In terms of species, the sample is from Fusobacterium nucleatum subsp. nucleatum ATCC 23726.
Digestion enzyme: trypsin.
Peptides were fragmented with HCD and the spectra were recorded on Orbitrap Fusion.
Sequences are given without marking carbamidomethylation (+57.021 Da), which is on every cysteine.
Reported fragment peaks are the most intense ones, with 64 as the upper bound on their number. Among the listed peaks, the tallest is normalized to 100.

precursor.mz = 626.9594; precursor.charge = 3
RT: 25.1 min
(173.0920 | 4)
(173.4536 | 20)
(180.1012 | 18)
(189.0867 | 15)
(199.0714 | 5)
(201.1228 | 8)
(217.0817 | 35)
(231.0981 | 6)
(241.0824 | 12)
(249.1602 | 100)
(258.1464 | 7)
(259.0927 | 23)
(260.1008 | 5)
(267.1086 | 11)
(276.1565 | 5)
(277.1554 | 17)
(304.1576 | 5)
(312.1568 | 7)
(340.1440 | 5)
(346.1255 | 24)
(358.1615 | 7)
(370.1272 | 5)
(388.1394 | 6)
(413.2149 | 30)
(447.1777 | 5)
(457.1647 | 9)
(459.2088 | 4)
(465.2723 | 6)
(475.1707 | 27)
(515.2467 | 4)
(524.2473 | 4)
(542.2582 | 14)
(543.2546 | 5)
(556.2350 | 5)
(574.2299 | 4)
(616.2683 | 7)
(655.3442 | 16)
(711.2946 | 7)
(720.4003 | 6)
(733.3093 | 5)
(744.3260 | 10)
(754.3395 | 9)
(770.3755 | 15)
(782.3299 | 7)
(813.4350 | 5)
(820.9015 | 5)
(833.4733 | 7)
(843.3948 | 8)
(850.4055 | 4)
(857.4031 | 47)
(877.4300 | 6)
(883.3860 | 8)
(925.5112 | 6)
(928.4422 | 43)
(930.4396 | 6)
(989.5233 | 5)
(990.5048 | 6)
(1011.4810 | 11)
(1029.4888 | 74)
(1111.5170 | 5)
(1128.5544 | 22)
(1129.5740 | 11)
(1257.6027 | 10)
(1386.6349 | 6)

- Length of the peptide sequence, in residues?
  The peptide is 16 residues long.

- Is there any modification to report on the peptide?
  No.

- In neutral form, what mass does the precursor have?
  (m/z − 1.00728) × 3 = 1877.856 Da.

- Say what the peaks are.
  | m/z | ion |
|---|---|
| 173.09 | int TA |
| 189.09 | int SE-CO |
| 199.07 | int SE-H2O |
| 201.12 | int LS |
| 217.08 | int SE |
| 231.10 | int EE-CO |
| 241.08 | int EE-H2O |
| 249.16 | a2 |
| 258.15 | y2-H2O |
| 259.09 | int EE |
| 267.11 | int EH |
| 276.16 | y2 |
| 277.16 | b2 |
| 346.13 | int SEE |
| 358.16 | int EEV |
| 370.13 | int EEE-H2O |
| 388.14 | int EEE |
| 413.21 | y3 |
| 459.21 | int LSEE |
| 475.17 | int SEEE |
| 515.25 | y9²⁺ |
| 524.25 | y4-H2O |
| 542.26 | y4 |
| 655.34 | y5 |
| 733.31 | b6-H2O |
| 770.38 | y6 |
| 857.40 | y7 |
| 928.44 | y8 |
| 1011.48 | y9-H2O |
| 1029.49 | y9 |
| 1111.52 | y10-NH3 |
| 1128.55 | y10 |
| 1257.60 | y11 |
| 1386.63 | y12 |

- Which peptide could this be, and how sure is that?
  YLSEEEVTASDLEHEK (confident, 99%)

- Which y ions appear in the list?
  y2, y3, y4, y5, y6, y7, y8, y9, y10, y11 and y12.

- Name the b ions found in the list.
  b2.